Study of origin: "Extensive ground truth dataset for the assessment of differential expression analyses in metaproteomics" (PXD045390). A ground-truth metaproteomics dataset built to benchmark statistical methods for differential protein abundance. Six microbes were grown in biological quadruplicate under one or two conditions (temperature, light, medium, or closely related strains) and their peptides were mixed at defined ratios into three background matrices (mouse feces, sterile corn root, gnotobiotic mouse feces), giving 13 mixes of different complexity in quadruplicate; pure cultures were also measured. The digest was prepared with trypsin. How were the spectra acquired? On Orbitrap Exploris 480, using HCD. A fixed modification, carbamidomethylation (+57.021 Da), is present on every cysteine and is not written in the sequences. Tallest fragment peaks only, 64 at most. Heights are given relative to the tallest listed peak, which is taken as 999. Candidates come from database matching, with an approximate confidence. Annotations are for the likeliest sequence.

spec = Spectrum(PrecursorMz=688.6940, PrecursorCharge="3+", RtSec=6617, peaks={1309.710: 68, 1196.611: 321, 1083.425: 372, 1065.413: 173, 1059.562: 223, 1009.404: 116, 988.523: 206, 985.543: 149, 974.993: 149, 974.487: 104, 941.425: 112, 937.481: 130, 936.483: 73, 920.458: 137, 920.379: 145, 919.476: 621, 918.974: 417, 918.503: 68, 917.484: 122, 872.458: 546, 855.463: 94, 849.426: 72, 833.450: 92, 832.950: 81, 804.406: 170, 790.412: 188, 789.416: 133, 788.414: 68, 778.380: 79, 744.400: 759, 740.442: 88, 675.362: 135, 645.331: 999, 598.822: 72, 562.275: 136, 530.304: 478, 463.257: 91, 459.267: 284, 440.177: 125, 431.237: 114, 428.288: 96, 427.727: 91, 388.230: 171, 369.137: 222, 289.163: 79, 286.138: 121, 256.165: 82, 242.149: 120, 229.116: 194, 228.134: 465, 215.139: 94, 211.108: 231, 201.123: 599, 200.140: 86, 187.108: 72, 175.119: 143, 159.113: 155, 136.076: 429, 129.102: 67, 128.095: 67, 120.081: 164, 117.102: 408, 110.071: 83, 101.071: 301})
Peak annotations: y1 = 175.119, y4 = 431.237, y5 = 562.275, y6 = 675.362, y7 = 804.406, y8 = 917.484, y9 = 988.523, y10 = 1059.562, y11 = 1196.611, y11++ = 598.822, y12 = 1309.710, y15++ = 832.950, y17++ = 918.974, b2 = 228.134, y18-NH3++ = 974.487, b2-NH3 = 211.108, b18-H2O++ = 936.483, a2 = 200.140, int AAI = 256.165, int GDL = 286.138, imm. Q = 101.071, imm. H = 110.071, y15++ M+1 = 833.450, y17++ M+1 = 919.476, y18-NH3++ M+1 = 974.993
Peptide matches:
1) VQGDLNQIHAAIELMANAR: 0.50
2) VQGDINQIHAAIELMANAR: 0.50
Measured neutral mass: 2063.060 Da